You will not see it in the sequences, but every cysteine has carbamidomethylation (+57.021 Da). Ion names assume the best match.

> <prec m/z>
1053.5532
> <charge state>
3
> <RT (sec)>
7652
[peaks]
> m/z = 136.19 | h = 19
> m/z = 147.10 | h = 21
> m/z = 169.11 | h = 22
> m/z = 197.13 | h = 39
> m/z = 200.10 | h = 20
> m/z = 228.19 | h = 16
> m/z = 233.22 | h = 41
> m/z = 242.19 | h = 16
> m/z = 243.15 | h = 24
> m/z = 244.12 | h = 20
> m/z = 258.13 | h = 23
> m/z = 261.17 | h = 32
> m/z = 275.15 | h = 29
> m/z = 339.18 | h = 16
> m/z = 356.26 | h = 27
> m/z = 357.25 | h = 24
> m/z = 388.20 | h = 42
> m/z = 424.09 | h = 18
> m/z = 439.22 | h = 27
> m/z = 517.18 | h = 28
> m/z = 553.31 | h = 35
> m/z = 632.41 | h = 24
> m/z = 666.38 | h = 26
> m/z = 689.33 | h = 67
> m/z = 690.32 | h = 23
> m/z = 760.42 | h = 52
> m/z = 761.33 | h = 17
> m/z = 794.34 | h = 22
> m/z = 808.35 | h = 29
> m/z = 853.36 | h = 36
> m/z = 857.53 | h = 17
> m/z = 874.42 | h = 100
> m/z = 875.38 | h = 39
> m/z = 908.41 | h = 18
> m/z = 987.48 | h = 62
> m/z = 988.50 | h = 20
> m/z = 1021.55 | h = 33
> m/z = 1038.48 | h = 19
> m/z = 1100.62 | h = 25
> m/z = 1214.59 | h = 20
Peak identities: y1 147.10, y2 275.15, y3 388.20, y4 517.18, y5 632.41, y6 689.33, y7 760.42, y8 874.42, y9 987.48, y10 1100.62, y11 1214.59, b2 261.17, b3 424.09, b7 853.36, b10 1038.48, y2-NH3 258.13, b2-H2O 243.15, a2 233.22, Y immonium 136.19, y6 M+1 690.32, y7 M+1 761.33, y8 M+1 875.38, y9 M+1 988.50
ID: FLYDTNVGAGLPVIENLQNLLNAGDELQK, probability 99%
Modified residues: none | Monoisotopic mass: 3157.6295 Da | Mass error: +2.6 ppm | Bond coverage: 15 of 28 | Measured neutral mass: 3157.638 Da

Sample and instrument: The origin of the sample is Salmonella phage SPN3US. Recorded for this sample: material: cells; medium: M9CA medium with glucose. Digestion enzyme: trypsin. Which instrument? Orbitrap Fusion Lumos. Fragments were measured at unit resolution, so match them within 0.5 m/z.